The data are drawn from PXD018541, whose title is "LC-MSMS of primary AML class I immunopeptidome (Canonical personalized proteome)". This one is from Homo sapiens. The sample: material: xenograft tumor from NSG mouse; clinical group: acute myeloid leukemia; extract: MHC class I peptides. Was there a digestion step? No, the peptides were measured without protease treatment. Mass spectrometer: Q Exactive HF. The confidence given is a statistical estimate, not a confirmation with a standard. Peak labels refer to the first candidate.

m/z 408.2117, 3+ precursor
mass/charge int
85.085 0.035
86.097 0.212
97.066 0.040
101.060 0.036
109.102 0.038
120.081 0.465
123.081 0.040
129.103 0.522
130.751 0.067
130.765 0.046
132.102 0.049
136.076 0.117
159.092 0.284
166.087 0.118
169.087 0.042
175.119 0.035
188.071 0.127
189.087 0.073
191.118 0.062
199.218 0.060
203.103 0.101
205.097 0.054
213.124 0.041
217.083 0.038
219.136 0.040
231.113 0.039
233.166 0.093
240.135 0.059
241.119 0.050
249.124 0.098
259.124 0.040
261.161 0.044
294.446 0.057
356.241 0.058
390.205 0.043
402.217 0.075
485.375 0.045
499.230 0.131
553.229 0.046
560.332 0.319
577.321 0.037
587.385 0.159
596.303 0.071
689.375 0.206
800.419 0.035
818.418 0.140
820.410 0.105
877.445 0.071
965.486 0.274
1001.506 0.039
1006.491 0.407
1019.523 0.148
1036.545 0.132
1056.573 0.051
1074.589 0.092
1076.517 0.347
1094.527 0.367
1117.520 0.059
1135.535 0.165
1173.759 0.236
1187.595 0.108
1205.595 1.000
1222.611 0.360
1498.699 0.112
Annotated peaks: F immonium at 120.081, y8 at 1094.527, y8-H2O at 1076.517, y4 at 560.332, W immonium at 159.092, y7 at 965.486, y5 at 689.375, y6 at 818.418, b2-H2O at 240.135, int. ARK at 356.241, y1 at 205.097, b2-NH3 at 241.119, b8-NH3 at 1001.506
Peptide call: KEFEEARKW
Certainty: 0.99
Not ruled out: none
PTMs: none
Formula: C56H83N15O16
Monoisotopic mass: 1221.6142 Da
Mass error: -0.8 ppm
Intensity explained: 31%
Cleavages seen: 6 of 8
Source protein: Endoplasmic reticulum mannosyl-oligosaccharide 1,2-alpha-mannosidase (MAN1B1, Q9UKM7)
Location: 305-313
Precursor neutral mass: 1221.613 Da